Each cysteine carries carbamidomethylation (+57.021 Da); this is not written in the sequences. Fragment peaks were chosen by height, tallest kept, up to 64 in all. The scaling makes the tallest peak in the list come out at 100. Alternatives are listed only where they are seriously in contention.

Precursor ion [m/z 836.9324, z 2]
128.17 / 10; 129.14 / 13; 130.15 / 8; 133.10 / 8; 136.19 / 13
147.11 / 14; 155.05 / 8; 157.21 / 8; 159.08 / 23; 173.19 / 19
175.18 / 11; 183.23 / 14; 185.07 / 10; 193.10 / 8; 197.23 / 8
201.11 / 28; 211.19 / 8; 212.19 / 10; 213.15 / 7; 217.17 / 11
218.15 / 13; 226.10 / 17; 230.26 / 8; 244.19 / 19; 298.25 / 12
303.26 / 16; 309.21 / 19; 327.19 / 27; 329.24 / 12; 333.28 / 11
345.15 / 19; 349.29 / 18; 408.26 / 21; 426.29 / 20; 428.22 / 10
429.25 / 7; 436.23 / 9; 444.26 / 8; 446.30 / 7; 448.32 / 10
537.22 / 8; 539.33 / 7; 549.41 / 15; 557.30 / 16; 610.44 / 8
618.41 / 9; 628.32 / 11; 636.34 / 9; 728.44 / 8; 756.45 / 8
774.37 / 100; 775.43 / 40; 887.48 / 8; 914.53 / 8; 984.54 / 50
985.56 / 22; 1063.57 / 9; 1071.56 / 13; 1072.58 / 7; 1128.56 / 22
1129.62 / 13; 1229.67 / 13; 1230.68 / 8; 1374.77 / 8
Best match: unidentified

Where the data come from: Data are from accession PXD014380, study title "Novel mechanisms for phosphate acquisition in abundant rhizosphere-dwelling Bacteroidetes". Origin (species): Flavobacterium sp. 316. Recorded for this sample: strain: DSM2064 (UW101); treatment: phosphate deplete; dose: 50 µM KH2PO4; medium: Minimal A medium with glucose. Proteolysis was carried out with trypsin. Run on Orbitrap Fusion ETD. Expect fragment mass errors of up to 0.5 m/z.